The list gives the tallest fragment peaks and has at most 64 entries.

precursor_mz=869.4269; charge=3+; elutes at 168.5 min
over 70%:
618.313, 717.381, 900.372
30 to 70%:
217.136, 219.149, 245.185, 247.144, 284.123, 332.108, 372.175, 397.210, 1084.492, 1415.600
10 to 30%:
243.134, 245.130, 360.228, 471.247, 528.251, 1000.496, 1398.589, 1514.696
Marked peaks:
245.185  y2
247.144  b2
360.228  b3
618.313  b5
717.381  b6
1000.496  b9
219.149  a2
217.136  internal-LM-CO
243.134  internal-IE
245.130  internal-LM
284.123  internal-PGE
332.108  internal-TDD
372.175  internal-IEE
397.210  internal-PGEL
471.247  internal-VIEE
528.251  internal-PGELM
First choice: FVIEEVPGELMQEDLATDDVMLL
Posterior probability: 90%
Modified residues: none; Formula: C115H184N24O40S2; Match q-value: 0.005; Observed mass: 2605.259 Da; Cleavage: one end was not made by the enzyme

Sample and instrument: For digestion, trypsin was used. Spectra were acquired on Q Exactive Plus.